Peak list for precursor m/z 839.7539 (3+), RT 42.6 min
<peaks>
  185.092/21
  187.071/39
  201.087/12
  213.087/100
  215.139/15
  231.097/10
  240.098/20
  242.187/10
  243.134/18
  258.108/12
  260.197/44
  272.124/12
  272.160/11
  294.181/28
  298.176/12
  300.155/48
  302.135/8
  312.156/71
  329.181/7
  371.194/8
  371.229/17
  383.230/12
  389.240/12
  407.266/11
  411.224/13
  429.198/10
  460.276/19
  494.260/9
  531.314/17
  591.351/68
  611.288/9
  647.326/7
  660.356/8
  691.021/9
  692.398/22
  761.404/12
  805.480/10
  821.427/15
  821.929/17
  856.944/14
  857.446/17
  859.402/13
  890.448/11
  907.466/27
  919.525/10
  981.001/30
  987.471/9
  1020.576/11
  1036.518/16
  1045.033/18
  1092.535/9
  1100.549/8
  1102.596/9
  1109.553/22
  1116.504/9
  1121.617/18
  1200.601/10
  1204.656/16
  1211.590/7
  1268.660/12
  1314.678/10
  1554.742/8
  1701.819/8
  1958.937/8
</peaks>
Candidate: DAIEQFTAGNRPDLVETEAAELK (very strong)
Mods: none
Formula: C108H173N29O40
Theoretical neutral mass: 2516.2395 Da
Mass error: +0.2 ppm
Share of listed intensity explained: 44%
Bond coverage: 16 of 22
From protein: GatB/Yqey family protein (CT0607, Q8KES5)
Protein's organism: Chlorobaculum tepidum
Measured neutral mass: 2516.240 Da
Order taken from the database: D1-A2, G9-R11, P12-D13, L14-V15, L22-K23
Peak annotations:
* 187.071 = b2
* 242.187 = y2-18
* 260.197 = y2
* 272.124 = int EAA
* 272.160 = a3
* 300.155 = b3
* 302.135 = int TEA
* 371.194 = int IEQ
* 371.229 = y3-18
* 389.240 = y3
* 429.198 = b4
* 460.276 = y4
* 531.314 = y5
* 660.356 = y6
* 761.404 = y7
* 821.427 = y15(2+)
* 821.929 = y15(2+)+i
* 856.944 = y16(2+)
* 857.446 = y16(2+)+i
* 890.448 = y8
* 907.466 = y17(2+)
* 981.001 = y18(2+)
* 1036.518 = y19-17(2+)
* 1045.033 = y19(2+)
* 1100.549 = y20-18(2+)
* 1102.596 = y10
* 1109.553 = y20(2+)
* 1200.601 = y11-17
* 1314.678 = y12

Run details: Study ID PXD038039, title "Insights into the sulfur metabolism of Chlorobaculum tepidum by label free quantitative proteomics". The sample was taken from Chlorobaculum tepidum TLS. The sample: material: extracellular sulfur globules; time: 20 hours post incubation. For digestion, trypsin was used. Peptides were fragmented with HCD.